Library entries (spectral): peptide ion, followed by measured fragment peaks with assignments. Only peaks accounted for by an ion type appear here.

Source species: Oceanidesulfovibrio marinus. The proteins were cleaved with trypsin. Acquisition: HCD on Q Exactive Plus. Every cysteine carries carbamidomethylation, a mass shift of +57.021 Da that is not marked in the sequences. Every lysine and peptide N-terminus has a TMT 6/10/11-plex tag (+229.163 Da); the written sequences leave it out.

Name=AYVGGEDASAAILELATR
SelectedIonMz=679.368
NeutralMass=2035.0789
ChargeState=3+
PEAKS
102.055 16 imm(E), 159.076 14 internal AS, 175.119 28 y1+, 187.071 17 internal GE,
245.077 15 internal ED, 276.166 34 y2+, 302.098 20 internal GED, 347.203 29 y3+,
359.119 28 internal GGED, 460.287 42 y4+, 464.270 23 b2+, 563.339 64 b3+,
589.330 65 y5+, 620.361 51 b4+, 677.382 34 b5+, 702.414 100 y6+,
806.424 38 b6+, 815.498 60 y7+, 886.535 56 y8+, 921.451 47 b7+,
957.572 23 y9+, 1044.604 22 y10+, 1061.507 20 b9-H2O+, 1221.596 16 b11+
Est. probability: 99%

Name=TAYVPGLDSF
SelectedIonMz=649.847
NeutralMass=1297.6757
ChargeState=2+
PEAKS
120.081 32 imm(F), 136.075 14 imm(Y), 166.086 33 y1+, 230.170 29 cleaved tag,
253.118 24 y2+, 268.165 15 internal PGL, 350.133 7 y3-H2O+, 383.192 46 internal PGLD,
402.254 18 b2+, 470.223 13 internal PGLDS, 537.324 9 a3+, 565.317 86 b3+,
617.291 10 y6-H2O+, 635.304 32 y6+, 636.391 19 a4+, 664.386 100 b4+,
818.460 17 b6+
Est. probability: 99%